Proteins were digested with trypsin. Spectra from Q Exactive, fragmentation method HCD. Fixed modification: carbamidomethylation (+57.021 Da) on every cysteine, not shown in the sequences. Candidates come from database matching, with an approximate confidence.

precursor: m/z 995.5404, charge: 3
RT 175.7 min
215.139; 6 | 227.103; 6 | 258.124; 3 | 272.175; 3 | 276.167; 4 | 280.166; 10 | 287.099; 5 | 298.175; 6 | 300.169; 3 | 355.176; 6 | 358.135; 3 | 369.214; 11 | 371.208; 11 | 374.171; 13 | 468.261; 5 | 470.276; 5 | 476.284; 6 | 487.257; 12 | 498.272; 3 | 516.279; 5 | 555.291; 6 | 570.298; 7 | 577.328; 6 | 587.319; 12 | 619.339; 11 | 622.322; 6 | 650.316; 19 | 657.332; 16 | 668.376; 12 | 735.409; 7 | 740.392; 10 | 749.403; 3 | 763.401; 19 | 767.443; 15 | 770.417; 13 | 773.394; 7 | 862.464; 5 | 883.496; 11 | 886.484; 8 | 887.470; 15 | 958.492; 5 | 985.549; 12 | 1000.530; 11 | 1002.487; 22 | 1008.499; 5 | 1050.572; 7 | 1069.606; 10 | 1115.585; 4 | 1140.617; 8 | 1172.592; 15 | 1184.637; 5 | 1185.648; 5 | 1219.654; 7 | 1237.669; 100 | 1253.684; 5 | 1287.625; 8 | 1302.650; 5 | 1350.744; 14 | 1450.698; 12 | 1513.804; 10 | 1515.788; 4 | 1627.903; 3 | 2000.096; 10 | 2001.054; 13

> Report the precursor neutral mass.
Subtract 1.00728 from the m/z and multiply the result by 3: 2983.599 Da.

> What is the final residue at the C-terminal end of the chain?
The residue is lysine (K).

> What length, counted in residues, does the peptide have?
It has 26 residues.

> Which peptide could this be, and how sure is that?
{"AFPSLAWLVPEFLYIPAWLISANTHK": 0.99}

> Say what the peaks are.
570.298: y5
657.332: y6
770.417: y7
883.496: y8
1140.617: y10
1237.669: y11
619.339: y11++
1350.744: y12
1513.804: y13
2000.096: y17
1000.530: y17++
516.279: b5
587.319: b6
773.394: b7
886.484: b8
985.549: b9
1219.654: y11-H2O
498.272: b5-H2O
227.103: int(PE)
258.124: int(AW)
272.175: int(WL-CO)
280.166: int(PSL-H2O)
298.175: int(PSL)
300.169: int(WL)
355.176: int(PAW)
369.214: int(PSLA)
371.208: int(LAW)
374.171: int(PEF)
468.261: int(IPAW)
470.276: int(AWLV)
487.257: int(PEFL)
555.291: int(PSLAW)
650.316: int(PEFLY)
668.376: int(PSLAWL)
763.401: int(PEFLYI)
Looks chimeric with: TLSSSTQASIEIDSLYDGIDFYTSITR/3 at m/z 995.16, with b2 215.139, y2 276.167, y4 476.284, y5 577.328, y6 740.392, y8 1002.487, y10 1172.592, y11 1287.625